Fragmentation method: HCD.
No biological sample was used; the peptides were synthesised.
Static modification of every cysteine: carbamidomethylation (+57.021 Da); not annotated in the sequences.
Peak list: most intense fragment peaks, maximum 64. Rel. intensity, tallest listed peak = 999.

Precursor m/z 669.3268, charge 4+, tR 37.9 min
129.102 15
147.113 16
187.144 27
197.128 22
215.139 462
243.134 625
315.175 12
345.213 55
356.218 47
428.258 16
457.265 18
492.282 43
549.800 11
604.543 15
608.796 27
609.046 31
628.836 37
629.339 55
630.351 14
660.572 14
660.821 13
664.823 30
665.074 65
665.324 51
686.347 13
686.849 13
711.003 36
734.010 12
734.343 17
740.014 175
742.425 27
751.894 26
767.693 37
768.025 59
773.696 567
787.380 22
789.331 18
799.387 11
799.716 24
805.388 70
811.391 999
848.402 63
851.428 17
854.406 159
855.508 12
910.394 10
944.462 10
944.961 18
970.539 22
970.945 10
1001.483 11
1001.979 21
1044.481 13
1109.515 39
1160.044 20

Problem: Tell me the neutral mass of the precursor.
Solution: (m/z − 1.00728) × 4 = 2673.278 Da.

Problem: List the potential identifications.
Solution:
1. LEITSENGEKSDDGTQDLLHFPTK, 0.99

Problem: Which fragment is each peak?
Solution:
y1 147.113
y3 345.213
y4 492.282
y5 629.339
y5++ 315.175
y6 742.425
y7 855.508
y7++ 428.258
y8 970.539
y9++ 549.800
y11++ 628.836
y12++ 686.347
y15++ 851.428
y17++ 944.462
y18++ 1001.483
y19+++ 711.003
y20++ 1109.515
y20+++ 740.014
y21++ 1160.044
y21+++ 773.696
y22+++ 811.391
y22++++ 608.796
y23+++ 854.406
b2 243.134
b3 356.218
b4 457.265
b7 787.380
b17++ 910.394
y1-H2O 129.102
a2 215.139
prec-H2O++++ 664.823
prec-NH3++++ 665.074
y22++++ 13C 609.046
prec-NH3++++ 13C 665.324
y12++ 13C 686.849
y17++ 13C 944.961
y18++ 13C 1001.979